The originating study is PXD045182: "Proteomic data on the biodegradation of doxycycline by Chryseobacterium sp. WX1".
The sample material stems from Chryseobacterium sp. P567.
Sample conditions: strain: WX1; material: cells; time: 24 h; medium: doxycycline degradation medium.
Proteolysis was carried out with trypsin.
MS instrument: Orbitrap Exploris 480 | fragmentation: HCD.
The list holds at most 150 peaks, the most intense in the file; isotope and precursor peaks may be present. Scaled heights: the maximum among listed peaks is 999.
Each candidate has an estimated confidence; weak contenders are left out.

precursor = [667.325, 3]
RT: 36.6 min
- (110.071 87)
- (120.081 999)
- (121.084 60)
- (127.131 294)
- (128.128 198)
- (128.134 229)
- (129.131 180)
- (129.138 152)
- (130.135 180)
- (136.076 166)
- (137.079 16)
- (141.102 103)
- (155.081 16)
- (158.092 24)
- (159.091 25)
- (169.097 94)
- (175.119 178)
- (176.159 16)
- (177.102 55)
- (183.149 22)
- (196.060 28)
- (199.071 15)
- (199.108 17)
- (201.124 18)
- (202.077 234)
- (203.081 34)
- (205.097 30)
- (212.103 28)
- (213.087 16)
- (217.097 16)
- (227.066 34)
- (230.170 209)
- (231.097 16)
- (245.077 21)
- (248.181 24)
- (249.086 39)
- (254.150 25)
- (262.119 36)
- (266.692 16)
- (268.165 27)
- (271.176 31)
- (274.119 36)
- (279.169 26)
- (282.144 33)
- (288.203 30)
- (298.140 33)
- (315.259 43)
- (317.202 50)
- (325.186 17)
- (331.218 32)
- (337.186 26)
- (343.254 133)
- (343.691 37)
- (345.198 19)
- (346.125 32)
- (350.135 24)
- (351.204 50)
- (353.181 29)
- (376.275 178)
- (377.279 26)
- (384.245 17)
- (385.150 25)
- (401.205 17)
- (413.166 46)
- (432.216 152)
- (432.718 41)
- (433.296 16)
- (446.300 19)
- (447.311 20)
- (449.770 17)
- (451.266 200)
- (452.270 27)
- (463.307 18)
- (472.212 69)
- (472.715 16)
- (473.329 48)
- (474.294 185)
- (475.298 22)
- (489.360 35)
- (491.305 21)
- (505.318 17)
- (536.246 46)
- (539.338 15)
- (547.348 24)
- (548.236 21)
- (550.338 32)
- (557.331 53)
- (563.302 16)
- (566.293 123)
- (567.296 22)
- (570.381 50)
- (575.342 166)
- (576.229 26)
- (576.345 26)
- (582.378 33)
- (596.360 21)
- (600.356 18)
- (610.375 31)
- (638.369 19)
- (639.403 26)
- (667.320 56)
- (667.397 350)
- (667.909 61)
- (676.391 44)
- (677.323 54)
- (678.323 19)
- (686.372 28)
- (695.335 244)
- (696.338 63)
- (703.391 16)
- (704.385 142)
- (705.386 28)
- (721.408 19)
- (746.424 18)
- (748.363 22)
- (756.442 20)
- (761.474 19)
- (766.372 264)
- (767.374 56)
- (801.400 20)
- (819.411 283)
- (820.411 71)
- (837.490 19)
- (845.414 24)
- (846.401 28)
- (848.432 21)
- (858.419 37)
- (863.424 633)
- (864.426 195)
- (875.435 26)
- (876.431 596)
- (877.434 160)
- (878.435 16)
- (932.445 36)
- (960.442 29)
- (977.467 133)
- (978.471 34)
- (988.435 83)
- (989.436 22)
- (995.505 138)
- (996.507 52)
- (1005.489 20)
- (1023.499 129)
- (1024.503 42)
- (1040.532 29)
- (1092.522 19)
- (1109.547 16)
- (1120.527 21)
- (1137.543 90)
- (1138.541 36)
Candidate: (+229.16)-LMTEDGFNPAEDYIR, high, 99%
Chemical formula: C85[13C]4H135N20[15N]O29S
Monoisotopic mass: 1998.9560 Da
Cleavages seen: 14 of 14
Measured neutral mass: 1998.953 Da
Residues whose order the peaks leave open: none
Peak identities: 120.08 is F immonium | 863.42 is y7 | 876.43 is b6 | 127.13 is reporter | 819.41 is b5 | 766.37 is y6 | 695.34 is y5 | 128.13 is reporter | 230.17 is intact tag | 451.27 is y3 | 128.13 is reporter | 864.43 is y7 M+1 | 474.29 is b2 | 130.14 is reporter | 129.13 is reporter | 175.12 is y1 | 575.34 is b3 | 136.08 is Y immonium | 877.43 is b6 M+1 | 432.22 is y7^2 | 129.14 is reporter | 704.39 is b4 | 995.51 is a7 | 343.25 is b1 | 977.47 is y8 | 1023.50 is b7 | 566.29 is y4 | 141.10 is int PA-28 | 169.10 is int PA | 1137.54 is b8 | 820.41 is b5 M+1 | 696.34 is y5 M+1 | 121.08 is F immonium M+1 | 767.37 is y6 M+1 | 177.10 is int GF-28 | 677.32 is y5-18 | 557.33 is b3-18 | 996.51 is a7 M+1 | 413.17 is int PAED | 676.39 is a4 | 315.26 is a1 | 1024.50 is b7 M+1 | 432.72 is y7^2 M+1 | 858.42 is b6-18 | 262.12 is int FN | 1138.54 is b8 M+1 | 227.07 is int ED-18 | 978.47 is y8 M+1 | 298.14 is int PAE | 346.13 is int TED | 271.18 is y2-17 | 288.20 is y2 | 205.10 is int GF | 960.44 is y8-17 | 686.37 is b4-18 | 705.39 is b4 M+1 | 846.40 is y7-17 | 212.10 is int NP | 452.27 is y3 M+1 | 576.35 is b3 M+1 | 576.23 is int PAEDY | 547.35 is a3 | 158.09 is y1-17 | 845.41 is y7-18 | 475.30 is b2 M+1 | 748.36 is y6-18 | 567.30 is y4 M+1 | 848.43 is a6 | 1120.53 is b8-17 | 245.08 is int ED | 801.40 is b5-18 | 1005.49 is b7-18 | 678.32 is y5-18 M+1 | 446.30 is a2 | 137.08 is Y immonium M+1 | 231.10 is int TE | 1109.55 is a8 | 213.09 is int TE-18 | 878.44 is b6 M+2